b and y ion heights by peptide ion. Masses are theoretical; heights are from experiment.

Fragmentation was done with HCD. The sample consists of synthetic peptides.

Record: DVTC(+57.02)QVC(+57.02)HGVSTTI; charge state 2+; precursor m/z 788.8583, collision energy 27
- m/z 132.102: 7 [y1]
- m/z 215.103: 35 [b2]
- m/z 233.150: 100 [y2]
- m/z 316.150: 19 [b3]
- m/z 334.197: 14 [y3]
- m/z 421.229: 17 [y4]
- m/z 476.181: 4 [b4]
- m/z 500.702: 2 [b8(2+)]
- m/z 529.213: 13 [b9(2+)]
- m/z 578.747: 24 [b10(2+)]
- m/z 604.240: 12 [b5]
- m/z 622.263: 17 [b11(2+)]
- m/z 631.287: 5 [y11(2+)]
- m/z 681.811: 11 [y12(2+)]
- m/z 703.308: 15 [b6]
- m/z 723.311: 6 [b13(2+)]
- m/z 863.339: 3 [b7]
- m/z 874.409: 28 [y8]
- m/z 973.477: 19 [y9]
- m/z 1000.398: 6 [b8]
- m/z 1057.419: 17 [b9]
- m/z 1101.536: 12 [y10]
- m/z 1156.487: 94 [b10]
- m/z 1243.519: 25 [b11]
- m/z 1261.566: 13 [y11]
- m/z 1344.567: 8 [b12]
- m/z 1362.614: 11 [y12]

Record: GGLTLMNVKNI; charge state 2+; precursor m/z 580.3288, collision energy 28
- m/z 115.050: 2 [b2]
- m/z 132.102: 17 [y1]
- m/z 228.134: 38 [b3]
- m/z 246.145: 35 [y2]
- m/z 329.182: 54 [b4]
- m/z 374.240: 65 [y3]
- m/z 416.241: 4 [y7(2+)]
- m/z 442.266: 18 [b5]
- m/z 457.760: 2 [b9(2+)]
- m/z 466.765: 8 [y8(2+)]
- m/z 473.308: 15 [y4]
- m/z 514.781: 7 [b10(2+)]
- m/z 523.307: 4 [y9(2+)]
- m/z 573.307: 8 [b6]
- m/z 587.351: 42 [y5]
- m/z 718.392: 100 [y6]
- m/z 786.418: 18 [b8]
- m/z 831.476: 66 [y7]
- m/z 914.513: 11 [b9]
- m/z 932.523: 51 [y8]
- m/z 1028.556: 21 [b10]

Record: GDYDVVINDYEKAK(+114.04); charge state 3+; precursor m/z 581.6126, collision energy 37
- m/z 131.081: 44 [y1(2+)]
- m/z 173.056: 35 [b2]
- m/z 261.156: 59 [y1]
- m/z 332.193: 59 [y2]
- m/z 336.119: 26 [b3]
- m/z 451.146: 59 [b4]
- m/z 460.288: 100 [y3]
- m/z 550.214: 34 [b5]
- m/z 589.330: 69 [y4]
- m/z 649.283: 8 [b6]
- m/z 752.394: 59 [y5]
- m/z 867.421: 63 [y6]
- m/z 981.464: 93 [y7]
- m/z 1094.548: 23 [y8]

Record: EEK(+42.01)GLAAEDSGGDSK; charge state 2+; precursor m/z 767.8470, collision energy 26
- m/z 147.113: 1 [y1]
- m/z 234.145: 7 [y2]
- m/z 259.092: 2 [b2]
- m/z 406.193: 2 [y4]
- m/z 429.198: 15 [b3]
- m/z 463.215: 5 [y5]
- m/z 486.219: 5 [b4]
- m/z 550.247: 15 [y6]
- m/z 599.304: 10 [b5]
- m/z 638.804: 38 [y13(2+)]
- m/z 665.274: 17 [y7]
- m/z 670.341: 7 [b6]
- m/z 741.378: 4 [b7]
- m/z 794.316: 34 [y8]
- m/z 865.353: 74 [y9]
- m/z 936.391: 100 [y10]
- m/z 1049.475: 19 [y11]
- m/z 1106.496: 64 [y12]
- m/z 1276.602: 8 [y13]

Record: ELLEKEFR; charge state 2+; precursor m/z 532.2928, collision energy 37
- m/z 175.119: 28 [y1]
- m/z 243.134: 30 [b2]
- m/z 356.218: 4 [b3]
- m/z 708.367: 76 [y5]
- m/z 821.452: 100 [y6]
- m/z 934.536: 4 [y7]

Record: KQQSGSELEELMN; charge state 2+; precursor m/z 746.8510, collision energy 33
- m/z 133.061: 100 [y1]
- m/z 257.161: 6 [b2]
- m/z 264.101: 71 [y2]
- m/z 373.177: 4 [b7(2+)]
- m/z 377.185: 6 [y3]
- m/z 385.219: 10 [b3]
- m/z 429.719: 8 [b8(2+)]
- m/z 472.251: 8 [b4]
- m/z 494.241: 17 [b9(2+)]
- m/z 506.228: 3 [y4]
- m/z 529.273: 4 [b5]
- m/z 558.762: 16 [b10(2+)]
- m/z 615.304: 9 [b11(2+)]
- m/z 616.305: 9 [b6]
- m/z 745.348: 30 [b7]
- m/z 858.432: 34 [b8]
- m/z 987.474: 28 [b9]
- m/z 1116.517: 75 [b10]
- m/z 1229.601: 30 [b11]

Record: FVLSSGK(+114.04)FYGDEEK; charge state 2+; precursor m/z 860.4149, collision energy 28
- m/z 147.113: 8 [y1]
- m/z 247.144: 100 [b2]
- m/z 276.155: 8 [y2]
- m/z 360.228: 22 [b3]
- m/z 405.198: 8 [y3]
- m/z 447.260: 10 [b4]
- m/z 520.225: 5 [y4]
- m/z 577.246: 36 [y5]
- m/z 593.772: 5 [y9(2+)]
- m/z 637.288: 15 [y10(2+)]
- m/z 680.804: 29 [y11(2+)]
- m/z 737.346: 79 [y12(2+)]
- m/z 740.310: 35 [y6]
- m/z 786.881: 9 [y13(2+)]
- m/z 787.362: 6 [b13(2+)]
- m/z 833.452: 10 [b7]
- m/z 887.378: 51 [y7]
- m/z 980.520: 6 [b8]
- m/z 1129.516: 13 [y8]
- m/z 1143.583: 7 [b9]
- m/z 1186.537: 42 [y9]
- m/z 1273.570: 54 [y10]
- m/z 1360.602: 81 [y11]
- m/z 1473.686: 44 [y12]

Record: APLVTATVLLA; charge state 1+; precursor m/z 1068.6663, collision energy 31
- m/z 169.097: 26 [b2]
- m/z 282.181: 86 [b3]
- m/z 381.250: 100 [b4]
- m/z 482.297: 79 [b5]
- m/z 553.334: 45 [b6]
- m/z 654.382: 59 [b7]
- m/z 753.451: 45 [b8]
- m/z 866.535: 32 [b9]

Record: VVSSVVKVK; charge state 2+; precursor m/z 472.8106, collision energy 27
- m/z 147.113: 3 [y1]
- m/z 199.144: 29 [b2]
- m/z 246.181: 1 [y2]
- m/z 286.176: 3 [b3]
- m/z 373.208: 4 [b4]
- m/z 373.742: 10 [y7(2+)]
- m/z 423.276: 8 [y8(2+)]
- m/z 572.413: 3 [y5]
- m/z 659.445: 9 [y6]
- m/z 746.477: 100 [y7]
- m/z 798.508: 2 [b8]
- m/z 845.545: 8 [y8]

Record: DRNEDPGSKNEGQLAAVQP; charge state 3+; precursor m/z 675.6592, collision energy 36
- m/z 116.071: 63 [y1]
- m/z 244.129: 3 [y2]
- m/z 272.135: 4 [b2]
- m/z 386.178: 2 [b3]
- m/z 392.665: 2 [b7(2+)]
- m/z 515.221: 12 [b4]
- m/z 621.771: 3 [b11(2+)]
- m/z 630.248: 100 [b5]
- m/z 650.282: 4 [b12(2+)]
- m/z 714.311: 21 [b13(2+)]
- m/z 727.301: 6 [b6]
- m/z 770.853: 9 [b14(2+)]
- m/z 784.322: 7 [b7]
- m/z 806.372: 6 [b15(2+)]
- m/z 841.890: 7 [b16(2+)]
- m/z 871.354: 8 [b8]
- m/z 877.421: 2 [y17(2+)]
- m/z 912.479: 2 [y9]
- m/z 999.449: 2 [b9]
- m/z 1113.492: 3 [b10]